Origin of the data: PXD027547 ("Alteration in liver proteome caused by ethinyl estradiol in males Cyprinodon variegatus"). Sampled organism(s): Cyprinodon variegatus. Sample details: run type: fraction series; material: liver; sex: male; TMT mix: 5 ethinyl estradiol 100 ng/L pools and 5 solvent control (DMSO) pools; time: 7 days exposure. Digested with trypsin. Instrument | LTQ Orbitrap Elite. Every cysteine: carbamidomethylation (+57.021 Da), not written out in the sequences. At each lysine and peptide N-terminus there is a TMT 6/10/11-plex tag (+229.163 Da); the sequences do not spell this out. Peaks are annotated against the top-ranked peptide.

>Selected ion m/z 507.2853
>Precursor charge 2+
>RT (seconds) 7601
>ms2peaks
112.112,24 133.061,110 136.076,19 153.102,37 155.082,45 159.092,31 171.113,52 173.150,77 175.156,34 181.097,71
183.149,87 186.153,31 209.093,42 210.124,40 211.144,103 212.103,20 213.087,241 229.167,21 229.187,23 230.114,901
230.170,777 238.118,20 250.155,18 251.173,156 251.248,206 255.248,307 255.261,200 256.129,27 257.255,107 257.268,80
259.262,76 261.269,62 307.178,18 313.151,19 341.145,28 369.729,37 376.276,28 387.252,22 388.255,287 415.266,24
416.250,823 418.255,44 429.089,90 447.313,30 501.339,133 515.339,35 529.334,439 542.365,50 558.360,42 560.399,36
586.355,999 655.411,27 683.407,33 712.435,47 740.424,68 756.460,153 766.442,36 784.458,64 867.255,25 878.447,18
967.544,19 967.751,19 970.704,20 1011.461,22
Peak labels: 133.061: y1, 230.114: y2, 416.250: b1, 529.334: b2, 586.355: b3, 683.407: b4, 784.458: b5, 212.103: y2-H2O, 213.087: y2-NH3, 313.151: y3-H2O, 766.442: b5-H2O, 388.255: a1, 501.339: a2, 558.360: a3, 655.411: a4, 756.460: a5, 155.082: internal GP, 171.113: internal LG, 238.118: internal GPT-H2O, 256.129: internal GPT, 159.092: immonium W, 230.170: whole tag
Top candidate: WLGPTPN - near certain, 98%
Mods: only the fixed ones; Formula: C45[13C]4H73N10[15N]O12; Calculated mass: 1012.5545 Da; Explained intensity: 68%; Bond coverage: 6 of 6; Organism: Cyprinodon variegatus; Precursor neutral mass: 1012.556 Da; Peptide ends: one end was not made by the enzyme